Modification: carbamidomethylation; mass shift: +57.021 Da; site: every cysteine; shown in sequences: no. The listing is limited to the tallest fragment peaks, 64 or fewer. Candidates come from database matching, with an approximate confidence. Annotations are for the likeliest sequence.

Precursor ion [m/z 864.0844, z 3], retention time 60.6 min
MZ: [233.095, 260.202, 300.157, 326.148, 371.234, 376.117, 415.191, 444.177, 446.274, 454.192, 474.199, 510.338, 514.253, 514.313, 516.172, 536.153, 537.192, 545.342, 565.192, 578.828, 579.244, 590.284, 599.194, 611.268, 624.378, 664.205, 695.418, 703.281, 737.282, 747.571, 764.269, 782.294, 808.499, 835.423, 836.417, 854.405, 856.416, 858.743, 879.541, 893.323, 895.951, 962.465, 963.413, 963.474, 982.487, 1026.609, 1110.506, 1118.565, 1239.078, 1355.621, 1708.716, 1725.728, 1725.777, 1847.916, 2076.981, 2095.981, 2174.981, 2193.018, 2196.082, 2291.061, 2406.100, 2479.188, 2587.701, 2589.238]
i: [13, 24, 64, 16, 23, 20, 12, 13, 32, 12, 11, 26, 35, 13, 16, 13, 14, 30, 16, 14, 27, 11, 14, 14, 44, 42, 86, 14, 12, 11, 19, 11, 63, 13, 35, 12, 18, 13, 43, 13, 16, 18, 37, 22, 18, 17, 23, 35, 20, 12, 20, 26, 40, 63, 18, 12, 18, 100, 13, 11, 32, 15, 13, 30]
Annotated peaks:
y4	510.338
y5	624.378
y6	695.418
y7	808.499
y8	879.541
y9	1026.609
y21	2406.100
y22++	1239.078
b3	300.157
b5	514.253
y19-NH3	2174.981
Ranking:
* LADVDKDGYLDDDEFALANHLIK: 90%
Chemical formula: C115H176N28O40
Calculated mass: 2589.2599 Da
Error: -11.0 ppm
Matched intensity: 29%
Bonds covered: 10 of 22
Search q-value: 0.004
Measured neutral mass: 2589.231 Da

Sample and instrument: Proteins were digested with trypsin. The instrument was timsTOF Pro.